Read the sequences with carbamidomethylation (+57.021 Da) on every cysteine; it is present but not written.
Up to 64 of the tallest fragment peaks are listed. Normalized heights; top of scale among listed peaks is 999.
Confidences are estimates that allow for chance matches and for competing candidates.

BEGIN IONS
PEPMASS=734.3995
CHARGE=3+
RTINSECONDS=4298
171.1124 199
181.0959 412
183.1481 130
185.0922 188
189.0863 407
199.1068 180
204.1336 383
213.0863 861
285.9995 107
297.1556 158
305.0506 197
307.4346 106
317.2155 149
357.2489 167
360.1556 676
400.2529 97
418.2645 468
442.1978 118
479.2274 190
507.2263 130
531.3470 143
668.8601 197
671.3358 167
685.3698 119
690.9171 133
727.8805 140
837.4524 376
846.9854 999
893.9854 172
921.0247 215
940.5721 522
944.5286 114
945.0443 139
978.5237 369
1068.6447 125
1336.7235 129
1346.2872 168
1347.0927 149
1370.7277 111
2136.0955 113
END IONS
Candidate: DTPTLGFTHYQPAQLITIGK
Confidence in the match: 90%
Modifications: none
Chemical formula: C101H157N25O30
Calculated mass: 2200.1528 Da
Share of listed intensity explained: 31%
Cleavages seen: 9 of 19
From protein: Adenylosuccinate lyase (SMACR_05360, A0A8S8ZNG2)
Species: Sordaria macrospora
Stretches of unproven order: D1-P3, G6-Y10, P12-L15, G19-K20
Peak annotations: 940.5721 (y9+); 418.2645 (y4+); 189.0863 (a2+); 204.1336 (y2+); 837.4524 (y15++); 893.9854 (y16++); 297.1556 (internal-QPA); 317.2155 (y3+); 531.3470 (y5+); 1068.6447 (y10+); 944.5286 (y17++); 400.2529 (y4-H2O+)

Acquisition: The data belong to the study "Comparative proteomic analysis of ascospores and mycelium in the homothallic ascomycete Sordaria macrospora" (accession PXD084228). Organism of origin: Sordaria macrospora. Sample details: genotype: wild type; medium: SWG medium. Digestion: trypsin. Acquisition details: instrument Q Exactive HF, fragmentation HCD.